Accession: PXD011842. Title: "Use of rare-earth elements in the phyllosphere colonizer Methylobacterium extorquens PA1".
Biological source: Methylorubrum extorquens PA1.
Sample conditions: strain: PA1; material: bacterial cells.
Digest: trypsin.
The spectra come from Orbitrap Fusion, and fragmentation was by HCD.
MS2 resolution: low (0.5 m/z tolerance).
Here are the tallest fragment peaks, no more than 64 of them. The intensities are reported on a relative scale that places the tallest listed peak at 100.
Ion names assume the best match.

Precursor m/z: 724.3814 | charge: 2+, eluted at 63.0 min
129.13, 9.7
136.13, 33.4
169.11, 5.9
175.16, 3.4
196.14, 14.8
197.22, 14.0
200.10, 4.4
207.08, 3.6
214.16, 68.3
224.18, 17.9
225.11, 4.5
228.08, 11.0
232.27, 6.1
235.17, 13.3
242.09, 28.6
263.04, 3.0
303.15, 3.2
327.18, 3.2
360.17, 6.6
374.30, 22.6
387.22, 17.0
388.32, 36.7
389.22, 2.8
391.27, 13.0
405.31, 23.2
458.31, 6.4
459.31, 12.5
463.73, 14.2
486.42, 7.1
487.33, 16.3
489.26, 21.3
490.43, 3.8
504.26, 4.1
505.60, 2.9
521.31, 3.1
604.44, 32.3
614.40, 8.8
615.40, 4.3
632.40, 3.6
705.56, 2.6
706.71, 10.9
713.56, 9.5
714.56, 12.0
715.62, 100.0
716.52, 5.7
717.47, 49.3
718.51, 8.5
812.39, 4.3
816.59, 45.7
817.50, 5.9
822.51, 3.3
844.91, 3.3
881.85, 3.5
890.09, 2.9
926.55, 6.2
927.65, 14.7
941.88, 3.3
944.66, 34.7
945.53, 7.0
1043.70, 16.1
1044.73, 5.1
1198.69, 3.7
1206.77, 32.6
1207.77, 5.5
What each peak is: 175.16: y1 | 232.27: y2 | 374.30: y4 | 489.26: y5 | 604.44: y6 | 717.47: y7 | 816.59: y8 | 944.66: y9 | 1043.70: y10 | 1206.77: y11 | 405.31: b3 | 504.26: b4 | 632.40: b5 | 926.55: y9-18 | 927.65: y9-17 | 224.18: b2-18 | 387.22: b3-18 | 388.32: b3-17 | 486.42: b4-18 | 487.33: b4-17 | 614.40: b5-18 | 713.56: b6-18 | 714.56: b6-17 | 1198.69: b11-18 | 214.16: a2 or y2-18 | 715.62: precursor-18^2 | 136.13: imm. Y | 389.22: b3-17+i | 490.43: y5+i | 718.51: y7+i | 817.50: y8+i | 945.53: y9+i | 1044.73: y10+i | 1207.77: y11+i
Peptide: QIYVQVIDDAAGR
Estimated probability: 99%
Alternative assignments: -
Modified residues: none
Monoisotopic mass: 1446.7467 Da
Mass error: +1.1 ppm
From protein: Large ribosomal subunit protein uL18 (rplR, A9W4S4)